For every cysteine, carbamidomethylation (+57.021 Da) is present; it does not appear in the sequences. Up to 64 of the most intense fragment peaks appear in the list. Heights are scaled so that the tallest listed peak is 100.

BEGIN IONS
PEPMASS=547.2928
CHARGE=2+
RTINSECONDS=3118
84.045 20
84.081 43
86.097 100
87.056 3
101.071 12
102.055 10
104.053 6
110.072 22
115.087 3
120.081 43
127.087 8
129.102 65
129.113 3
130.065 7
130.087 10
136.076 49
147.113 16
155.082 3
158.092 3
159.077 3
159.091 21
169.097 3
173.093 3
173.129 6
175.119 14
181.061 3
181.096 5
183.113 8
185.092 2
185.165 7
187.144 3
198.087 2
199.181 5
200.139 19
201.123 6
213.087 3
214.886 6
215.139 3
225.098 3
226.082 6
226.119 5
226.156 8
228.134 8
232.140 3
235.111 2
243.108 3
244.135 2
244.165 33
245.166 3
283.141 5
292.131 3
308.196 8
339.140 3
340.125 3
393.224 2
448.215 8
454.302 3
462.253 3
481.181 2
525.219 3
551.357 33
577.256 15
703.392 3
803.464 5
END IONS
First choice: QNNWPPLPK, very high, 99%
PTMs: none
Formula: C51H76N14O13
Explained intensity: 55%
Backbone bonds with an ion: 5 of 8
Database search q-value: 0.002
Protein: Secretory carrier-associated membrane protein (DPMN_110234, A0A9D4KBR6)
Protein's organism: Dreissena polymorpha
Ion assignments: immonium Q-NH3 at 84.045; immonium K-NH3 at 84.081; immonium L/I at 86.097; immonium N at 87.056; a1+ at 101.071; y1-H2O+ at 129.102; y1-NH3+ at 130.087; y1+ at 147.113; immonium W at 159.091; b2-H2O+ at 225.098; b2-NH3+ at 226.082; y2-H2O+ at 226.156; b2+ at 243.108; y2+ at 244.165; int. PPL at 308.196; b3-H2O+ at 339.140; b3-NH3+ at 340.125; y4+ at 454.302; b4-H2O+ at 525.219; y5+ at 551.357

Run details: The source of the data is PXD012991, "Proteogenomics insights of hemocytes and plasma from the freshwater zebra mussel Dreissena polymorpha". Organism: Dreissena polymorpha. Proteolytic enzyme: trypsin. These spectra were measured on Q Exactive.